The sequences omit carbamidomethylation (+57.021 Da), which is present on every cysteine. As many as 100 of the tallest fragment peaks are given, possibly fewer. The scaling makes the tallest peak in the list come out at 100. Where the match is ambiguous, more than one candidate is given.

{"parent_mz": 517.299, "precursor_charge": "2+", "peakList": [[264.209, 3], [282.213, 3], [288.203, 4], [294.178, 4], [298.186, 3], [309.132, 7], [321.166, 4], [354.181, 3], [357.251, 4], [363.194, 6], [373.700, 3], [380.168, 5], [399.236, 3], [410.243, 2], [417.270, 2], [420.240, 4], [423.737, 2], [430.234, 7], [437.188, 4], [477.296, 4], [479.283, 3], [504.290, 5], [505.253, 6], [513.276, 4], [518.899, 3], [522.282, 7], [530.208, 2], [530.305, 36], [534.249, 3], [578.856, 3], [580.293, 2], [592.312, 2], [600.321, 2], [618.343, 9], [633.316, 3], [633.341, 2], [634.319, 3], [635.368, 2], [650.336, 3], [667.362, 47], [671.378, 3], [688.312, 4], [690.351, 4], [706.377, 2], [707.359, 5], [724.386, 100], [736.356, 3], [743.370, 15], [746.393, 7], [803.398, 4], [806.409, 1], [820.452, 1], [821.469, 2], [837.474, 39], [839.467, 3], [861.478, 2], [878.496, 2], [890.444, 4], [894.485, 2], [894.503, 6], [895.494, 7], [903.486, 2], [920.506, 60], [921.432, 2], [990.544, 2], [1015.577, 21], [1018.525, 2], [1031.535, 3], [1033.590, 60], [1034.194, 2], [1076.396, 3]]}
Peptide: [Delta:H(2)C(2)]-LGLGHNQIR
Conf.: 0.65
Observed mass: 1032.583 Da
Fragment ions:
a3	282.213
y2	288.203
int GHN	309.132
y6-NH3 2+	354.181
b7 2+	373.700
int HNQ	380.168
y3-NH3	399.236
int GHNQ	437.188
b5	504.290
y4-NH3	513.276
y4	530.305
b6-H2O	600.321
b6	618.343
y5-NH3	650.336
y5	667.362
y6-NH3	707.359
y6	724.386
b7	746.393
y7-NH3	820.452
y7	837.474
y8	894.485
precursor	1033.590

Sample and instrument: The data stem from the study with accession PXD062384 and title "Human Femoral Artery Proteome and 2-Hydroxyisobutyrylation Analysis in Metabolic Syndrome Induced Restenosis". Sample organism: Homo sapiens. The proteins underwent trypsin digestion. What were the spectra measured on? timsTOF Pro. The software merged each recognised isotope cluster into one peak at charge 1.